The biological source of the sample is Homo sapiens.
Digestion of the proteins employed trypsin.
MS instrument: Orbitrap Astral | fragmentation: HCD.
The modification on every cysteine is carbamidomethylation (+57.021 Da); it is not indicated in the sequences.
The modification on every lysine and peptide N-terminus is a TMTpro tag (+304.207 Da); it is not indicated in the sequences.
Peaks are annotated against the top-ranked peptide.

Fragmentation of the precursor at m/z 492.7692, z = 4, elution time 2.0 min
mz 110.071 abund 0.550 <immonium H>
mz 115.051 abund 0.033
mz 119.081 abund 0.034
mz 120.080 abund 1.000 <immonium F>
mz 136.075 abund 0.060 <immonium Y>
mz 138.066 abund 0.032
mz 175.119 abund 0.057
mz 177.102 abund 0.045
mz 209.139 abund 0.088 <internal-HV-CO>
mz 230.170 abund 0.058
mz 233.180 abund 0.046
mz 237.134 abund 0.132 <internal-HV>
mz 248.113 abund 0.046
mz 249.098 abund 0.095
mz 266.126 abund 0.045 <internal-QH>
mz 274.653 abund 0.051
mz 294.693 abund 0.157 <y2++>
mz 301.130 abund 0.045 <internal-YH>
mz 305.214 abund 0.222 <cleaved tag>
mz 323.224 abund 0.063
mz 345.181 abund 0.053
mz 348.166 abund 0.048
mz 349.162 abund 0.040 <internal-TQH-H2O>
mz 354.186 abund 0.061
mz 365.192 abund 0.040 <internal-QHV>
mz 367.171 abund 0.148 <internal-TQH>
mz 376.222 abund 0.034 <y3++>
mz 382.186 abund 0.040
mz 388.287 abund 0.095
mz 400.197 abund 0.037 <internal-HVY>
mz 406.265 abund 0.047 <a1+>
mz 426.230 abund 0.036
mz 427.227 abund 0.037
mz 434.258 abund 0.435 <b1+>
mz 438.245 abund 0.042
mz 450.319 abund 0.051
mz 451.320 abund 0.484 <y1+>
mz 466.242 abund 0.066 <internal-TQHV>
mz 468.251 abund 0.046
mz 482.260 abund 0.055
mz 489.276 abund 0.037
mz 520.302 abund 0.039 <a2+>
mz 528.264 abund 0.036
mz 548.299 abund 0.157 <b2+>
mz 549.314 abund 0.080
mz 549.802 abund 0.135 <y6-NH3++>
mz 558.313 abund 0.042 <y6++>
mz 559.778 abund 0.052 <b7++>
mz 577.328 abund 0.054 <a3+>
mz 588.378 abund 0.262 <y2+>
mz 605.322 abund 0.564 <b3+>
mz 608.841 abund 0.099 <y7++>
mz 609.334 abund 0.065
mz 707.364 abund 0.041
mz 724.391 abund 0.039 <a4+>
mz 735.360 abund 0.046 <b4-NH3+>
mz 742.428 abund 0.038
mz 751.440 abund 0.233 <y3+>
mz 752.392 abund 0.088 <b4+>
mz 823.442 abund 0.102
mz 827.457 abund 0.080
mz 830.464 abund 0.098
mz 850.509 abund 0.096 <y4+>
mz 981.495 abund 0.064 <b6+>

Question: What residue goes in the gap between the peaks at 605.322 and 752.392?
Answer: For a gap of 147.070, the match is phenylalanine (F), with residue mass 147.068.

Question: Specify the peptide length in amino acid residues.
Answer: Length: 11 residues.

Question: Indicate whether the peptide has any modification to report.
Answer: Negative.

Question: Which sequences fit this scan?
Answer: ENGFTQHVYHK
Assignment confidence: confident, 99%

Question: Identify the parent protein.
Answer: La-related protein 1 (LARP1, Q6PKG0), residues 882 to 892.

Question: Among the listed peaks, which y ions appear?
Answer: y1, y2, y3, y4, y6 and y7.

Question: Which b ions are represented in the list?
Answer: b1, b2, b3, b4, b6 and b7.